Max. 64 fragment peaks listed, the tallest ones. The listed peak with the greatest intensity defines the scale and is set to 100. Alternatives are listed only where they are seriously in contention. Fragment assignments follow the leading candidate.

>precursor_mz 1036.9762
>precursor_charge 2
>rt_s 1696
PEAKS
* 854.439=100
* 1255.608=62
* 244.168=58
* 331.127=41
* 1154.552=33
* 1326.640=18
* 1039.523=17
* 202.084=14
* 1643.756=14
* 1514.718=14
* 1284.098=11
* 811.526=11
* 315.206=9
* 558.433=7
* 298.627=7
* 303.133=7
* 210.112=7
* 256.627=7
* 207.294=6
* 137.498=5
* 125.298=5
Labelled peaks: 244.168: y2 +PK, 315.206: y3 +A, 854.439: y8, 1039.523: y10 +GQ, 1154.552: y11 +N[Deamidated], 1255.608: y12 +T, 1326.640: y13 +A, 1514.718: y15 +TS, 1643.756: y16 +E, 202.084: b2 +SN, 331.127: b3 +E, 303.133: a3
Candidates: {"SNEVETSATN[Deamidated]GQPDQQAAPK": "confident"}
Elemental formula: C83H133N25O37; Calculated monoisotopic mass: 2071.9294 Da; Share of listed intensity explained: 86%; Cleavages seen: 11 of 19; Protein: Disabled homolog 2 (DAB2, P98082); Taxon: Homo sapiens; Measured neutral mass: 2071.938 Da

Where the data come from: The biological material was derived from Homo sapiens. Protein cleavage by trypsin. The spectra were recorded with HCD fragmentation.